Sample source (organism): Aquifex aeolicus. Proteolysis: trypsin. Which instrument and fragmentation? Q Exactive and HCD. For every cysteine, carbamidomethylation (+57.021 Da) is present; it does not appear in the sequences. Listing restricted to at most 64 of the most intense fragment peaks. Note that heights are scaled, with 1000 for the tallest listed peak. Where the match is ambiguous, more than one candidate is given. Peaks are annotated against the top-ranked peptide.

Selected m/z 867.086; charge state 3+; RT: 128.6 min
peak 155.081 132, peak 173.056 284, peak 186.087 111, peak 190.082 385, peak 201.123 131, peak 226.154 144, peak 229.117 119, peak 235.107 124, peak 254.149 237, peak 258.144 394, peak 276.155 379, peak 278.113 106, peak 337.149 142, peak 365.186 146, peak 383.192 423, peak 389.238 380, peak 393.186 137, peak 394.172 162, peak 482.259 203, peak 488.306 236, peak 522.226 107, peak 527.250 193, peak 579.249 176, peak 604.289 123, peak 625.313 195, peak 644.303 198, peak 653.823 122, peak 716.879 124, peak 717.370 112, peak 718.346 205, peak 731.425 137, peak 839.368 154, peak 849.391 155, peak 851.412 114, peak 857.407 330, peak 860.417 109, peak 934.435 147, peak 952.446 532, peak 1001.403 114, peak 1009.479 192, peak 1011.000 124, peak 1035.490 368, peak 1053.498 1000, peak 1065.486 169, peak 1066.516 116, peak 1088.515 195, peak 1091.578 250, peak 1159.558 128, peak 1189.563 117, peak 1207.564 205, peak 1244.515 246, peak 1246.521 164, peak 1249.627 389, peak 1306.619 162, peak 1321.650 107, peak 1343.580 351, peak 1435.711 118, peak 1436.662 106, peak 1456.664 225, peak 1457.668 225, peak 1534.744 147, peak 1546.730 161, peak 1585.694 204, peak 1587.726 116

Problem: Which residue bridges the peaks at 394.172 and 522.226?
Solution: The gap amounts to 128.054; the matching residue is glutamine (Q) at residue mass 128.059.

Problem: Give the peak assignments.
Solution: y2 190.082 | y3 337.149 | y4 394.172 | y5 522.226 | y6 579.249 | y11 1065.486 | y16 1546.730 | b4 393.186 | b8 839.368 | b9 952.446 | b10 1053.498 | b10++ 527.250 | b12 1207.564 | b12++ 604.289 | b13 1306.619 | b13++ 653.823 | b14++ 718.346 | b15 1534.744 | b20++ 1011.000 | y2-NH3 173.056 | b9-H2O 934.435 | b10-H2O 1035.490 | b12-H2O 1189.563 | int(PG) 155.081 | int(GQ) 186.087 | int(VT) 201.123 | int(VE) 229.117 | int(PGV) 254.149 | int(PGVE) 383.192 | int(PGVEV) 482.259

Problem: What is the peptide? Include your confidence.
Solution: TPGHPEYGLTPGVEVTTGNLGQGFGN
Confidence in the match: 99%